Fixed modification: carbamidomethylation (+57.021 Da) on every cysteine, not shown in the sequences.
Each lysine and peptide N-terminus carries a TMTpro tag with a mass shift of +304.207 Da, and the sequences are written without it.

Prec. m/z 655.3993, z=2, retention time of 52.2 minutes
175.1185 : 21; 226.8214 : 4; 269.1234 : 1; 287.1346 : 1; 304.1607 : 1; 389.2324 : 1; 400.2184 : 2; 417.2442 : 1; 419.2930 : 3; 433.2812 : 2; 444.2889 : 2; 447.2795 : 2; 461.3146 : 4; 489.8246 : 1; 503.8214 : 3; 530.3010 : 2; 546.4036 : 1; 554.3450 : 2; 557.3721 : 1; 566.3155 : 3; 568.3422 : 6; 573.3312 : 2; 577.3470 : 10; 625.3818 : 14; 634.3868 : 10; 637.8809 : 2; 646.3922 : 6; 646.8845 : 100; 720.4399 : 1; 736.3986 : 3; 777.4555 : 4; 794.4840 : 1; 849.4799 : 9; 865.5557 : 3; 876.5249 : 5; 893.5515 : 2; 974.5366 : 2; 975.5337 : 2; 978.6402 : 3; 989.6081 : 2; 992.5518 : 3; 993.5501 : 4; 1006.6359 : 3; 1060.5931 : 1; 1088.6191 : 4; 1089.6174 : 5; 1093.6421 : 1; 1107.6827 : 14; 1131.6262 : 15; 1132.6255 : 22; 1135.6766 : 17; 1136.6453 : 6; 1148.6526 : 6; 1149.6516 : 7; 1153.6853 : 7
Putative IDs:
  RIYGVLER	99%
Mods: only the fixed ones
Formula: C53[13C]7H101N15[15N]2O15
Explained intensity: 61%
Bond coverage: 7 of 7
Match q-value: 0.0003
Order not shown by the fragments: none
Fragment ions: [(175.1185, "y1"), (287.1346, "y2-NH3"), (304.1607, "y2"), (389.2324, "b4-NH3^2+"), (400.2184, "y3-NH3"), (417.2442, "y3"), (447.2795, "b5^2+"), (461.3146, "b1"), (503.8214, "b6^2+"), (546.4036, "a2"), (557.3721, "b2-NH3"), (568.3422, "b7^2+"), (573.3312, "y5"), (646.3922, "parent-H2O^2+"), (646.8845, "parent-NH3^2+"), (720.4399, "b3-NH3"), (736.3986, "y6"), (777.4555, "b4-NH3"), (794.4840, "b4"), (849.4799, "y7"), (865.5557, "a5"), (876.5249, "b5-NH3"), (893.5515, "b5"), (978.6402, "a6"), (989.6081, "b6-NH3"), (1006.6359, "b6"), (1107.6827, "a7"), (1135.6766, "b7")]

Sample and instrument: Enzyme: trypsin. Run on Orbitrap Fusion Lumos.